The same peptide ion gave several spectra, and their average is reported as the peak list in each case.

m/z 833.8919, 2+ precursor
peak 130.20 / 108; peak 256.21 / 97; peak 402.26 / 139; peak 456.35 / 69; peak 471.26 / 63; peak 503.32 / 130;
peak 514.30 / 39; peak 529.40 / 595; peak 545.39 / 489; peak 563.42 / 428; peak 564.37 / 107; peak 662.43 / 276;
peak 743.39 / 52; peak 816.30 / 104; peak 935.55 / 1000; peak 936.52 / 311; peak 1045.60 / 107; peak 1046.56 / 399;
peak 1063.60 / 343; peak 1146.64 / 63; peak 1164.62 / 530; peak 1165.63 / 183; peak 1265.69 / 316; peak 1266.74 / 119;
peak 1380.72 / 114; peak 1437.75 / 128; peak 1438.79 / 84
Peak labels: 935.55: y9, 1164.62: y11, 545.39: y5-H2O, 563.42: y5, 1046.56: y10-NH3, 1063.60: y10, 1265.69: y12, 936.52: y9 isotope, 662.43: y6, 1165.63: y11 isotope, 402.26: b5, 503.32: b6, 1437.75: y14, 1266.74: y12 isotope, 1380.72: y13, 130.20: y1-NH3, 1045.60: y10-H2O, 564.37: y5 isotope, 1438.79: y14 isotope, 1146.64: y11-H2O
Putative IDs:
  GATGDTTQSADVLDTSK 0.99
Mods: none
Chemical formula: C66H111N19O31
Calculated mass: 1665.7693 Da
Bond coverage: 8 of 16

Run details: Organism of origin: Zea mays. Fragmentation type: HCD. Fragment m/z values are accurate only to about 0.5.